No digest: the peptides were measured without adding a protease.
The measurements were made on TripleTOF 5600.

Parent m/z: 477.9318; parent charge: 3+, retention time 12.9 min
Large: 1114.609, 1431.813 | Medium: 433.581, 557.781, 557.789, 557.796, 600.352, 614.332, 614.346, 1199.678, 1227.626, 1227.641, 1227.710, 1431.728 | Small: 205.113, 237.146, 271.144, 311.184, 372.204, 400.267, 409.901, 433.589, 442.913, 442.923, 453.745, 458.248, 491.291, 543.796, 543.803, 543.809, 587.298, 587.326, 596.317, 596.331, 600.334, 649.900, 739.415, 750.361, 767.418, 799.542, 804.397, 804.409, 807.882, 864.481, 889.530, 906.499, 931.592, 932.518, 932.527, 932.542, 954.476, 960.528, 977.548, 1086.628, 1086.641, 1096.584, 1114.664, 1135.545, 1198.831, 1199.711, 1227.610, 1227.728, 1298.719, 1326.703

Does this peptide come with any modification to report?
No, nothing to report.

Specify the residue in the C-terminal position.
Serine [S].

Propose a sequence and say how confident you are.
GPRPSTPGRAHLVS 0.99

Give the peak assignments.
205.113 y2
739.415 y7
311.184 b3
596.317 b6
750.361 b8
906.499 b9
453.745 b9 2+
977.548 b10
1114.609 b11
557.796 b11 2+
1227.641 b12
614.332 b12 2+
1326.703 b13
960.528 b10-NH3
1096.584 b11-H2O
1199.678 a12
1298.719 a13